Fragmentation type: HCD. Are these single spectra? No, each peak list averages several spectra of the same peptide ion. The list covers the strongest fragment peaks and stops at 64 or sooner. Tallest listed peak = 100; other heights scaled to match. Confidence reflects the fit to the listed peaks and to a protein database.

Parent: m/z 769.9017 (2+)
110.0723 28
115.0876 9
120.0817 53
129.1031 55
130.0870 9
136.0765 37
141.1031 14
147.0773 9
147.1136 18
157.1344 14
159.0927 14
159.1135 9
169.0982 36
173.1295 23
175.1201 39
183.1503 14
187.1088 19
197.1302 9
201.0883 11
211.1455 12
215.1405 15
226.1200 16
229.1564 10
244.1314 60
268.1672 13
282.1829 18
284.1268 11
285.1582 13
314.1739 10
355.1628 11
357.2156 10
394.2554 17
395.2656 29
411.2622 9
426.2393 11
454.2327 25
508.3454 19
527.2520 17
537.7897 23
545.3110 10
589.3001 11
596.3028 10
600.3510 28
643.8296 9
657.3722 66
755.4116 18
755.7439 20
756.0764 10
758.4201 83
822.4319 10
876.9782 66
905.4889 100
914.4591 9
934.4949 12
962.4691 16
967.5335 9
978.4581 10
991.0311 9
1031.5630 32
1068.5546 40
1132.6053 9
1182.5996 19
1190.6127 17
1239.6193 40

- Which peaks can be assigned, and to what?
  175.1201 y1, 600.3510 y6, 657.3722 y7, 758.4201 y8, 905.4889 y9, 1068.5546 y10, 1182.5996 y11, 1239.6193 y12, 187.1088 b2, 357.2156 b4, 169.0982 b2-H2O, 282.1829 b3-H2O, 454.2327 b5-NH3, 159.1135 a2, 285.1582 internal LGN, 426.2393 internal PGSIA, 120.0817 F immonium, 136.0765 Y immonium

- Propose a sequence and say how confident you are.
  VSLGNYFTGPGSIAR
Match probability: 99%

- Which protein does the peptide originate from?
  Carbohydrate diacid regulator (cdaR, P37047), residues 248 to 262.

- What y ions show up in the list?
  y1, y6, y7, y8, y9, y10, y11 and y12.

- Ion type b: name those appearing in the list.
  b2 and b4.

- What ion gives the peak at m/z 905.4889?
  The peak at m/z 905.4889 is assigned to y9, which represents the last 9 residues (FTGPGSIAR), charge 1+.